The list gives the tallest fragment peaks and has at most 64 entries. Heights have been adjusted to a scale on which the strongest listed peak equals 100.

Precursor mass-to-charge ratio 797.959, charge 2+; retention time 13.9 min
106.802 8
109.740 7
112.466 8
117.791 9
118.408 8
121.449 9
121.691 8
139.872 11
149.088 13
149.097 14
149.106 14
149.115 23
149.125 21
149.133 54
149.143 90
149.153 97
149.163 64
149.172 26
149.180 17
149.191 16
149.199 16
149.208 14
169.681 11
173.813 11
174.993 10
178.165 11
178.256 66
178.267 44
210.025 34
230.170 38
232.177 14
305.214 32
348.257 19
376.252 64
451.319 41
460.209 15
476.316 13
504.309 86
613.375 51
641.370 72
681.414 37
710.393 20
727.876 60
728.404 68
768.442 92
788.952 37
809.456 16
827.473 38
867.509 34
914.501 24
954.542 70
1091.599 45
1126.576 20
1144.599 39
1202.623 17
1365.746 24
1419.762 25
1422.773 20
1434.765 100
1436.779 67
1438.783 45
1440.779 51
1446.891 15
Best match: [TMTpro]-AQHSVSTEK[TMTpro], probability 99%
Molecular formula: C56[13C]14H117N15[15N]4O22
Theoretical neutral mass: 1593.8972 Da
Bonds covered: 7 of 8
Source protein: 14 kDa phosphohistidine phosphatase (Phpt1, Q9DAK9)
Residues: 99-107
Order not shown by the fragments: T7-E8
Peak annotations: whole tag 305.21; a(1) 348.26; b(1) 376.25; y(1) 451.32; a(2) 476.32; b(2) 504.31; a(3) 613.38; b(3) 641.37; y(3) 681.41; b(4)-H2O 710.39; b(4) 728.40; y(4) 768.44; p-H2O^2+ 788.95; b(5)-H2O 809.46; b(5) 827.47; y(5) 867.51; b(6) 914.50; y(6) 954.54; y(7) 1091.60; b(8)-H2O 1126.58; b(8) 1144.60; y(8)-NH3 1202.62

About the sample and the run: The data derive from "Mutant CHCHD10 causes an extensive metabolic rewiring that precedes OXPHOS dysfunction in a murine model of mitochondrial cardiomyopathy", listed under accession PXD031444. Sample species: Mus musculus. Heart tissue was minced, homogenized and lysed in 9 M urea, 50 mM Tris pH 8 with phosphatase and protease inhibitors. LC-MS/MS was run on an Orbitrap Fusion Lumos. Conditions of this sample: material: heart. For digestion, trypsin was used. MS/MS on Orbitrap Fusion Lumos, fragmentation by HCD.